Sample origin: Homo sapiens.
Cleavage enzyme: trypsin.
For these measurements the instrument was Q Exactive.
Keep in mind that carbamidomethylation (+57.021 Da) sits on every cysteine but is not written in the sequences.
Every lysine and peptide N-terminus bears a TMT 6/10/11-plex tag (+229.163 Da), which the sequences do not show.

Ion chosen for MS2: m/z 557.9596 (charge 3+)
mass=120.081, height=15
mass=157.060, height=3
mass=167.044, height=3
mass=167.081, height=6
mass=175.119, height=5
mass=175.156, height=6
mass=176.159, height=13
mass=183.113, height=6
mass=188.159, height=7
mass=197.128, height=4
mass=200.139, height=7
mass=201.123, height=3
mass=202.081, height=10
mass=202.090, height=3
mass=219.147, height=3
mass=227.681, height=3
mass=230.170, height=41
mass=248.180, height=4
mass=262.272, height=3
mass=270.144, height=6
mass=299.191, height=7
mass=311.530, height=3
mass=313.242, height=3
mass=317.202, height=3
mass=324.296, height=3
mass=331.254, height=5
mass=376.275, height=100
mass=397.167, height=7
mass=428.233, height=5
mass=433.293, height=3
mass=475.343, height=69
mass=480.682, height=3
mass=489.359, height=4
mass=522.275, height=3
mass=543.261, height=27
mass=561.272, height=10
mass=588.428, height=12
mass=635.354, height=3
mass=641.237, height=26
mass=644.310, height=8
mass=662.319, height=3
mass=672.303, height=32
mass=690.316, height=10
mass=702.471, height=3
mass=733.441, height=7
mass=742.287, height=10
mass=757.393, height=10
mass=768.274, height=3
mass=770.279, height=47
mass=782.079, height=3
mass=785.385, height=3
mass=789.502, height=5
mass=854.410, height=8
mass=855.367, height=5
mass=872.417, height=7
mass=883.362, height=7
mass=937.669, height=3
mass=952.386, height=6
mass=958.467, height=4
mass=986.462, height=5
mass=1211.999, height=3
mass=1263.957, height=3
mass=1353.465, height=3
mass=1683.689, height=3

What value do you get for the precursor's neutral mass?
With 1.00728 as the proton mass, (m/z − 1.00728) × 3 = 1670.857 Da.

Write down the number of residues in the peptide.
10 residues.

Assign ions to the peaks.
183.113 internal IS-H2O; 201.123 internal IS; 202.081 internal SN; 230.170 whole tag; 376.275 y1; 397.167 b1; 428.233 b2-H3PO4; 475.343 y2; 543.261 b3-H3PO4; 588.428 y3; 641.237 b3; 672.303 b4-H3PO4; 702.471 y4; 742.287 a4; 770.279 b4; 785.385 b5-H3PO4; 789.502 y5; 855.367 a5; 872.417 b6-H3PO4; 883.362 b5; 952.386 b6-H2O; 986.462 b7-H3PO4

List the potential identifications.
1. S(+79.97)EDEISNLVK (prob. 0.99)

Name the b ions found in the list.
b1, b3, b4 and b5.